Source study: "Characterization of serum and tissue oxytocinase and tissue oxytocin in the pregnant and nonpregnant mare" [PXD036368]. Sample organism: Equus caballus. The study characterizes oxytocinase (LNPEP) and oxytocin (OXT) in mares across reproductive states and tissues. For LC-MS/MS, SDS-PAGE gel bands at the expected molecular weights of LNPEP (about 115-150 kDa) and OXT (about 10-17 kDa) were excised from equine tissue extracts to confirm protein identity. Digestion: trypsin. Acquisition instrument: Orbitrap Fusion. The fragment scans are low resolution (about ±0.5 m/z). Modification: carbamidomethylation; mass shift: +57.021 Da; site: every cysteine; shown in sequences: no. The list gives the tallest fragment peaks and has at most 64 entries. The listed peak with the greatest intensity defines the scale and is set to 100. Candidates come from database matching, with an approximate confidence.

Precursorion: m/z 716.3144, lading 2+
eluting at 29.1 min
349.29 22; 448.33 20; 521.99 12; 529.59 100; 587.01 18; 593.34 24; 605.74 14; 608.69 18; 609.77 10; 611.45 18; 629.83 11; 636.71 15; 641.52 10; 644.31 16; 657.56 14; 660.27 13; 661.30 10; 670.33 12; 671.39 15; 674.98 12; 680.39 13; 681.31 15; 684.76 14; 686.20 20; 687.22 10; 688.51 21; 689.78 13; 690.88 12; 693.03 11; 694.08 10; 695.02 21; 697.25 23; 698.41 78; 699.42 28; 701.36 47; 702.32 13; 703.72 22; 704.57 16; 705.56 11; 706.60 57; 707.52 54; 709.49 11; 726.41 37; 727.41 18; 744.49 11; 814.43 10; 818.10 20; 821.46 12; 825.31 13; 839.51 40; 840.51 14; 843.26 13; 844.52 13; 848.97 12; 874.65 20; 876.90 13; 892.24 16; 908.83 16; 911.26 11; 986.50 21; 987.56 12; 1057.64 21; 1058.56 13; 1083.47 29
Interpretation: SGDWM[+15.9949]IDYVSSR
ID confidence: confident
Alternative assignments: none found
Chemical formula: C61H90N16O22S
Calculated monoisotopic mass: 1430.6136 Da
Mass error: +0.4 ppm
Intensity explained: 22%
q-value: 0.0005
Precursor neutral mass: 1430.614 Da
Residues whose order the peaks leave open: S1-D3, S10-R12
Labelled peaks:
349.29: y3
448.33: y4
587.01: y9 2+
593.34: b5 or y5-H2O
611.45: y5
726.41: y6
727.41: y6 isotope
821.46: b7 or y7-H2O
839.51: y7
840.51: y7 isotope
986.50: y8
987.56: y8 isotope
1083.47: b9